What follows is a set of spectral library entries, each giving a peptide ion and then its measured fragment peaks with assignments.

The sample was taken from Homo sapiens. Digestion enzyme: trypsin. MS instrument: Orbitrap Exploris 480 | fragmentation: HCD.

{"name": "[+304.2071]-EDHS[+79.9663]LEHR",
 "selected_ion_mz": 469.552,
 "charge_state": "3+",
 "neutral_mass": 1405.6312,
 "mzs": [110.071, 112.087, 113.071, 115.052, 115.087, 145.076, 156.077, 158.093, 175.119, 207.087, 225.099, 252.145, 253.093, 294.167, 295.152, 305.214, 312.178, 320.672, 329.677, 334.670, 343.675, 364.190, 369.180, 371.563, 378.186, 380.696, 387.192, 406.263, 411.724, 420.692, 420.729, 423.210, 427.175, 430.889, 434.257, 434.728, 436.892, 438.210, 441.221, 442.893, 449.215, 451.286, 477.299, 485.251, 493.726, 499.251, 548.285, 549.284, 554.304, 564.289, 565.757, 567.777, 574.765, 606.300, 623.326, 641.336, 651.320, 686.343, 760.385, 857.400, 875.412, 986.440, 997.484, 1004.451],
 "intensities": [1.00, 0.06, 0.03, 0.03, 0.03, 0.03, 0.04, 0.05, 0.47, 0.03, 0.03, 0.04, 0.05, 0.03, 0.05, 0.03, 0.39, 0.06, 0.18, 0.03, 0.11, 0.03, 0.04, 0.05, 0.21, 0.16, 0.03, 0.03, 0.08, 0.04, 0.23, 0.04, 0.03, 0.16, 0.13, 0.05, 0.38, 0.06, 0.15, 0.04, 0.05, 0.03, 0.03, 0.03, 0.04, 0.07, 0.02, 0.65, 0.17, 0.04, 0.06, 0.03, 0.08, 0.04, 0.41, 0.12, 0.10, 0.03, 0.21, 0.03, 0.10, 0.03, 0.04, 0.04],
 "ion": ["imm H", "imm R-NH3", "", "", "", "", "", "y1-NH3", "y1", "", "internal DH-CO", "", "internal DH", "y2-H2O", "y2-NH3", "tag ion", "y2", "", "", "b3-H2O²⁺", "b3²⁺", "", "", "", "b4-H3PO4²⁺", "y6-H3PO4²⁺", "", "a1", "", "", "", "y3-H2O", "b4²⁺", "", "b1", "b5-H3PO4²⁺", "parent-H3PO4³⁺", "y7-H3PO4²⁺", "y3", "", "", "", "", "", "", "b6-H3PO4²⁺", "", "b2", "y4", "", "", "b7-H3PO4²⁺", "", "", "y5-H3PO4", "", "", "b3", "y6-H3PO4", "", "y7-H3PO4", "", "b6-H3PO4", ""]}
Reliability: high, 99%

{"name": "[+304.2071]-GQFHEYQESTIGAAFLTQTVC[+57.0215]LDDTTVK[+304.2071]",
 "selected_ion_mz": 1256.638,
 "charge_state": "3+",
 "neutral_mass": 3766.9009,
 "mzs": [110.071, 120.081, 138.055, 144.066, 167.034, 168.065, 183.149, 186.076, 204.087, 211.144, 230.170, 274.092, 305.214, 310.209, 366.140, 387.714, 388.289, 426.245, 442.273, 451.320, 452.236, 490.295, 533.765, 550.388, 576.367, 580.362, 597.797, 619.410, 637.363, 648.322, 651.435, 662.318, 689.453, 695.388, 696.828, 705.834, 725.339, 738.347, 742.361, 747.352, 752.483, 756.356, 774.423, 798.907, 803.893, 812.901, 817.511, 832.401, 841.410, 867.510, 876.929, 886.571, 896.502, 903.459, 912.446, 982.539, 985.987, 1066.530, 1095.621, 1194.587, 1323.625, 1354.719, 1455.764, 1752.859],
 "intensities": [0.08, 0.09, 0.79, 0.10, 0.08, 0.35, 0.10, 0.22, 0.57, 0.10, 0.15, 0.30, 0.13, 0.09, 0.16, 0.09, 0.11, 0.08, 0.08, 1.00, 0.24, 0.10, 0.16, 0.29, 0.13, 0.09, 0.33, 0.51, 0.19, 0.09, 0.23, 0.61, 0.14, 0.08, 0.24, 0.30, 0.08, 0.67, 0.09, 0.75, 0.27, 0.26, 0.27, 0.08, 0.30, 0.13, 0.25, 0.13, 0.70, 0.25, 0.55, 0.08, 0.11, 0.43, 0.37, 0.36, 0.09, 0.19, 0.15, 0.14, 0.12, 0.15, 0.12, 0.08],
 "ion": ["imm H", "imm F", "", "", "", "", "", "", "", "", "", "", "tag ion", "", "", "b4²⁺", "", "", "", "y1", "b5²⁺", "b2", "b6²⁺", "y2", "", "", "b7²⁺", "", "b3", "", "y3", "b8²⁺", "", "", "b9-H2O²⁺", "b9²⁺", "", "", "", "b10-H2O²⁺", "y4", "b10²⁺", "b4", "", "b11-H2O²⁺", "b11²⁺", "", "b12-H2O²⁺", "b12²⁺", "y5", "b13²⁺", "", "", "b5", "b14²⁺", "y6", "b15²⁺", "b6", "y7", "b7", "b8", "y9", "y10", "b13"]}
Reliability: high, 99%

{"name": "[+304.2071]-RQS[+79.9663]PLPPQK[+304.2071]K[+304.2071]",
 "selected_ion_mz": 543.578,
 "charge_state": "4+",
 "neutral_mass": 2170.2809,
 "mzs": [110.071, 175.119, 183.149, 230.170, 231.161, 233.180, 281.194, 305.214, 329.201, 329.701, 338.706, 355.718, 364.693, 378.229, 388.287, 402.600, 420.772, 429.778, 434.771, 445.273, 451.320, 469.761, 475.259, 483.759, 498.261, 519.083, 519.334, 523.330, 523.586, 523.834, 525.838, 526.338, 554.870, 603.397, 638.065, 638.397, 640.068, 641.372, 644.398, 646.072, 650.348, 658.398, 708.467, 773.486, 840.539, 852.457, 868.019, 868.530, 876.530, 877.024, 880.531, 882.040, 885.525, 886.532, 892.538, 938.512, 948.600, 953.616, 954.619, 1044.654, 1045.651, 1048.663, 1050.667, 1051.667],
 "intensities": [0.11, 0.07, 0.07, 0.12, 0.15, 0.06, 0.10, 0.13, 0.05, 1.00, 0.11, 0.06, 0.06, 0.09, 0.08, 0.05, 0.38, 0.13, 0.08, 0.07, 0.17, 0.32, 0.09, 0.09, 0.05, 0.19, 0.17, 0.07, 0.13, 0.13, 0.06, 0.06, 0.27, 0.74, 0.10, 0.24, 0.14, 0.07, 0.11, 0.07, 0.05, 0.17, 0.06, 0.05, 0.10, 0.07, 0.06, 0.10, 0.08, 0.14, 0.05, 0.10, 0.07, 0.11, 0.05, 0.05, 0.06, 0.05, 0.06, 0.11, 0.18, 0.10, 0.14, 0.15],
 "ion": ["", "", "", "", "b1²⁺", "", "", "tag ion", "", "b3-H3PO4²⁺", "", "", "", "b4-H3PO4²⁺", "", "y5³⁺", "", "", "b5-H3PO4²⁺", "", "y1", "", "", "b5²⁺", "", "parent-H3PO4⁴⁺", "parent-H3PO4⁴⁺+i", "", "", "", "", "", "y4²⁺", "y5²⁺", "", "", "", "", "", "", "", "b3-H3PO4", "y7²⁺", "", "", "", "", "b5-H3PO4", "", "", "", "", "", "", "", "", "", "", "", "", "", "", "", ""]}
Reliability: high, 99%

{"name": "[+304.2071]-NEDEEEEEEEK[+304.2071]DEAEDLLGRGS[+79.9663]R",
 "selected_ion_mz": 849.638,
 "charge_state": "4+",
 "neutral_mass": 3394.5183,
 "mzs": [110.071, 155.082, 167.118, 175.119, 226.119, 230.170, 241.082, 245.077, 259.092, 305.215, 323.172, 323.225, 370.730, 388.288, 419.257, 422.255, 428.244, 451.320, 497.259, 514.284, 528.283, 548.293, 548.373, 588.380, 592.802, 593.305, 620.320, 663.327, 733.408, 740.453, 751.343, 753.870, 788.402, 792.366, 793.381, 820.890, 821.136, 822.416, 825.138, 825.392, 825.643, 830.149, 843.500, 855.480, 879.418, 879.752, 921.411, 998.783, 1000.472, 1023.802, 1037.140, 1041.139, 1046.476, 1046.811, 1050.457, 1051.480, 1057.480, 1060.535, 1179.505, 1184.597, 1279.560, 1481.142, 1485.658, 1494.667],
 "intensities": [0.16, 0.04, 0.04, 0.05, 0.04, 0.10, 0.05, 0.04, 0.07, 0.11, 0.07, 0.06, 0.30, 0.08, 0.06, 0.04, 0.07, 0.24, 0.06, 0.05, 0.05, 0.08, 0.07, 0.04, 0.11, 0.15, 0.14, 0.17, 0.08, 0.10, 0.21, 0.04, 0.04, 0.15, 0.08, 0.13, 0.10, 0.05, 0.04, 0.96, 1.00, 0.04, 0.07, 0.06, 0.04, 0.08, 0.16, 0.05, 0.04, 0.06, 0.05, 0.07, 0.09, 0.23, 0.09, 0.05, 0.08, 0.05, 0.05, 0.05, 0.04, 0.05, 0.04, 0.09],
 "ion": ["", "", "", "y1", "", "", "", "", "", "tag ion", "", "", "y7-H3PO4²⁺", "", "b1", "", "y8-H3PO4²⁺", "", "", "y5-H3PO4", "y10-H3PO4²⁺", "b2", "", "", "y11-H3PO4²⁺", "y11-H3PO4²⁺+i", "", "b3", "", "y7-H3PO4", "", "", "", "b4", "", "", "", "", "parent-H3PO4⁴⁺", "", "", "", "", "y8-H3PO4", "", "", "b5", "", "", "", "", "", "", "", "b6", "", "b12²⁺", "", "b7", "y11-H3PO4", "b16²⁺", "", "", ""]}
Reliability: high, 99%

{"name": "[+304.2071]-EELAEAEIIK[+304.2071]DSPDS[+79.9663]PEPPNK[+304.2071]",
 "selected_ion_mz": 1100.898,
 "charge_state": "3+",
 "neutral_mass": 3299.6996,
 "mzs": [110.071, 136.076, 138.055, 168.066, 169.134, 175.119, 204.087, 226.119, 227.103, 230.170, 305.215, 324.156, 341.146, 355.161, 388.289, 434.257, 451.320, 452.215, 491.293, 525.265, 535.251, 553.263, 563.300, 565.364, 620.337, 662.416, 676.383, 721.388, 747.422, 749.384, 758.467, 759.469, 777.682, 781.359, 783.402, 791.329, 791.830, 852.419, 868.012, 876.462, 918.418, 925.526, 943.430, 947.503, 969.040, 985.566, 1026.466, 1044.478, 1054.596, 1067.520, 1068.248, 1075.082, 1076.544, 1109.595, 1157.566, 1166.021, 1189.627, 1222.641, 1241.508, 1302.714, 1581.649, 1582.652, 1777.771, 1778.781],
 "intensities": [0.11, 0.32, 0.17, 0.07, 0.07, 0.05, 0.09, 0.05, 0.05, 0.13, 0.12, 0.06, 0.05, 0.05, 0.08, 0.07, 0.18, 0.08, 0.11, 0.06, 0.05, 0.10, 0.10, 0.05, 0.46, 0.15, 0.11, 0.05, 0.09, 0.11, 0.06, 1.00, 0.05, 0.17, 0.18, 0.12, 0.20, 0.09, 0.06, 0.12, 0.10, 0.15, 0.10, 0.07, 0.10, 0.12, 0.13, 0.16, 0.05, 0.05, 0.10, 0.06, 0.19, 0.12, 0.09, 0.11, 0.13, 0.06, 0.07, 0.07, 0.11, 0.15, 0.05, 0.08],
 "ion": ["", "", "", "", "", "", "", "", "internal PE", "", "tag ion", "internal PEP", "", "", "", "b1", "y1", "", "", "", "internal PEPPN", "", "b2", "y2", "", "y3", "b3", "", "b4", "", "", "y4", "", "", "", "", "", "", "b10²⁺", "b5", "", "b11²⁺", "", "b6", "b12²⁺", "y6", "", "", "y7-H3PO4", "", "parent-H3PO4³⁺", "b14²⁺", "b7", "b15-H3PO4²⁺", "", "", "b8", "b17-H3PO4²⁺", "", "b9", "", "", "", ""]}
Reliability: fairly high, 90%